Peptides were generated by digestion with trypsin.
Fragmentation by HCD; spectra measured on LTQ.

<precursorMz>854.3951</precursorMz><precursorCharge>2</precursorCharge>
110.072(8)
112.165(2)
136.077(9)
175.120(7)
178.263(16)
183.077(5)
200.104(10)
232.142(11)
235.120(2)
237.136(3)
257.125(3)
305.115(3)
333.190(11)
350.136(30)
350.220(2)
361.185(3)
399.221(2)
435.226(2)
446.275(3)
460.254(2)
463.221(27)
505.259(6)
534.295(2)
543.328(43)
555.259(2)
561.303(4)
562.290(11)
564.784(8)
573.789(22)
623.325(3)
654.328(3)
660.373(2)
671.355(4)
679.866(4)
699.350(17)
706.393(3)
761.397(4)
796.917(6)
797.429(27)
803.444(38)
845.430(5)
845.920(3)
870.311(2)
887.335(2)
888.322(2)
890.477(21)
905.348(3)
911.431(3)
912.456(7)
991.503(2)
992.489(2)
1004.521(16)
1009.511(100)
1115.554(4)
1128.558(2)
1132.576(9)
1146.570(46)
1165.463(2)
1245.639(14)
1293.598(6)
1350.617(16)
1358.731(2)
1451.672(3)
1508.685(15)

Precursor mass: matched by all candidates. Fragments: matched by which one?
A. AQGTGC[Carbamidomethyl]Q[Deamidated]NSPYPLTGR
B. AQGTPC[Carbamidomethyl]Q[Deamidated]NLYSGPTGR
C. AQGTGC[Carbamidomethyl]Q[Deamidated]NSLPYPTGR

The peptide is AQGTGC[Carbamidomethyl]Q[Deamidated]NSPYPLTGR (A).

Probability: 0.95
Peak labels: immonium Y 136.077, y1 175.120, b2-NH3 183.077, b2 200.104, y2 232.142, b3 257.125, y3 333.190, y4 446.275, y5 543.328, y6 706.393, y7 803.444, b9-H2O 887.335, b9-NH3 888.322, y8 890.477, b9 905.348, y9 1004.521, y10-H2O 1115.554, b11 1165.463, y11 1293.598, y12 1350.617, y13 1451.672, y14 1508.685